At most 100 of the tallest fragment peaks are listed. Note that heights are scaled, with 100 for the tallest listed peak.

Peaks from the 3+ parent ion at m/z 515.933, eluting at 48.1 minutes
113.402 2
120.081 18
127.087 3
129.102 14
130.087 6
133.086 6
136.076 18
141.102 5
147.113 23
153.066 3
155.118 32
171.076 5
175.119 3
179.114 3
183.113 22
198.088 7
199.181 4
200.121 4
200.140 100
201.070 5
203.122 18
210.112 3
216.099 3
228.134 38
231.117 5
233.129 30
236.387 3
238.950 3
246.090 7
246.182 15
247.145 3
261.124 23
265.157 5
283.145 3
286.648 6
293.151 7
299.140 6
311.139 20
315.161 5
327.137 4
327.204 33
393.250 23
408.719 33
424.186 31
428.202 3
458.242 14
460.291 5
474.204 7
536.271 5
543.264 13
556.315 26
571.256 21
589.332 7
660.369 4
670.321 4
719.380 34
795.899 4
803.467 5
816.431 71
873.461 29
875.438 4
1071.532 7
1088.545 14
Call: NLVMNTGPYYFVK, secure
Bonds covered: 10 of 12; From protein: Ribonuclease P protein subunit p40 (RPP40, O75818); Protein positions: 58-70; Observed mass: 1544.777 Da; Order not shown by the fragments: N1-L2, N5-T6
Interpreted peaks: 147.113 [y(1)], 246.182 [y(2)], 393.250 [y(3)], 556.315 [y(4)], 719.380 [y(5)], 816.431 [y(6)], 408.719 [y(6)²⁺], 873.461 [y(7)], 1088.545 [y(9)], 228.134 [b(2)], 327.204 [b(3)], 458.242 [b(4)], 129.102 [y(1)-H2O], 130.087 [y(1)-NH3], 200.140 [a(2)], 198.088 [int NT-H2O], 203.122 [int VM-CO], 216.099 [int NT], 231.117 [int VM], 233.129 [int PY-CO], 246.090 [int MN], 247.145 [int FV], 261.124 [int PY], 283.145 [int YF-CO], 299.140 [int YY-CO], 311.139 [int YF], 327.137 [int YY], 424.186 [int PYY], 474.204 [int YYF], 571.256 [int PYYF], 670.321 [int PYYFV], 120.081 [F immonium], 136.076 [Y immonium]

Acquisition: This one is from Homo sapiens. For digestion, trypsin was used. Fragmentation = HCD.